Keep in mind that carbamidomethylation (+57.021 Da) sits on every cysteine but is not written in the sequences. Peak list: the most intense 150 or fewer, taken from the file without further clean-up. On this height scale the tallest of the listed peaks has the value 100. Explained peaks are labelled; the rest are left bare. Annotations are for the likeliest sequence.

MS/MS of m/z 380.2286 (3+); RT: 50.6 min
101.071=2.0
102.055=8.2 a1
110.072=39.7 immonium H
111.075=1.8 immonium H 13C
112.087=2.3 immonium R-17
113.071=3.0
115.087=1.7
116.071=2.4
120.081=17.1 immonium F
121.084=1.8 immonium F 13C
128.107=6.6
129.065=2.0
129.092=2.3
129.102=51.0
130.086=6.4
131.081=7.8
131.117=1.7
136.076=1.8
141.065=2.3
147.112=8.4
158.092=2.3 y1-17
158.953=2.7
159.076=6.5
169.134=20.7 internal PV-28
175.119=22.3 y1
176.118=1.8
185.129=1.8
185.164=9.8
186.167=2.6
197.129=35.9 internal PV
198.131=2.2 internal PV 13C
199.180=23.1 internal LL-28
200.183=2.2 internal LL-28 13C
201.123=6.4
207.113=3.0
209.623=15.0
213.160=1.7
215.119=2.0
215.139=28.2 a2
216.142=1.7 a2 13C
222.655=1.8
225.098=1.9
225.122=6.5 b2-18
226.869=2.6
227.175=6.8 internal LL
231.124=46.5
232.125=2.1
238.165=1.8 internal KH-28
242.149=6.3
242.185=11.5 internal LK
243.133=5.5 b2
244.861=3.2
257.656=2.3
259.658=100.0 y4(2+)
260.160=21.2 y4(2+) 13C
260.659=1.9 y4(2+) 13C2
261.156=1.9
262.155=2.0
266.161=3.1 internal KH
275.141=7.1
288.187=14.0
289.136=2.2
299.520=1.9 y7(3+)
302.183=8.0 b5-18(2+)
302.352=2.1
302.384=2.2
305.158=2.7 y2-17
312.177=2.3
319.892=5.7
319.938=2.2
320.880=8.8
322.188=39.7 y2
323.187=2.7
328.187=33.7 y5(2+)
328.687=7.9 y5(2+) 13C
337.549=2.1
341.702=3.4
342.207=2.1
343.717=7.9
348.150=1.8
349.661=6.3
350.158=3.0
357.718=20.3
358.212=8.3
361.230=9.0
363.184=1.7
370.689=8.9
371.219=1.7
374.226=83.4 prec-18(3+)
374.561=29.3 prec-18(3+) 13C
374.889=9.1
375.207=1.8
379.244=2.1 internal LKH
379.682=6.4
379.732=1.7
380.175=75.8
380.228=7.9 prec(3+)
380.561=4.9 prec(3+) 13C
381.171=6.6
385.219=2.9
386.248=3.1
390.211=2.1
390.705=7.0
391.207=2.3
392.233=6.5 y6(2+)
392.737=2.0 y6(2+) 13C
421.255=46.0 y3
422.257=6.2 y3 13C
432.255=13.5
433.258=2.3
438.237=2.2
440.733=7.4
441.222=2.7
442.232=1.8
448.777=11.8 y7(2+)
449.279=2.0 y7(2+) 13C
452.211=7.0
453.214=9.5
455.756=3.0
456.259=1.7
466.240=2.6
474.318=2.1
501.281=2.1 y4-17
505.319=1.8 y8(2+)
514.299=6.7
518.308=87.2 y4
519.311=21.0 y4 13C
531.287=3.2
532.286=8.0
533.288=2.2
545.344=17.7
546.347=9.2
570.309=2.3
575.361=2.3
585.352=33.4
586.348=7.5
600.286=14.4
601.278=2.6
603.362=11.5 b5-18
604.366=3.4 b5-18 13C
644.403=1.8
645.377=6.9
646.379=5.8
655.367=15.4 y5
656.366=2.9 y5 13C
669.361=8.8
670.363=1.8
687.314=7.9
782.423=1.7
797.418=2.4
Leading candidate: ELLKHPVFR, 99%
Modified residues: none
Calculated monoisotopic mass: 1137.6659 Da
Precursor error: -1.7 ppm
Share of listed intensity explained: 55%
Bonds covered: 8 of 8
Source protein: Mitogen-activated protein kinase kinase kinase 1 (MAP3K1, Q13233)
Residues: 1501-1509
Taxon: Homo sapiens
Precursor neutral mass: 1137.664 Da
Residues whose order the peaks leave open: none

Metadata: The material is from Homo sapiens. The sample: material: cultured breast cancer cells. Proteins were subjected to digestion with trypsin. Fragmentation technique: HCD.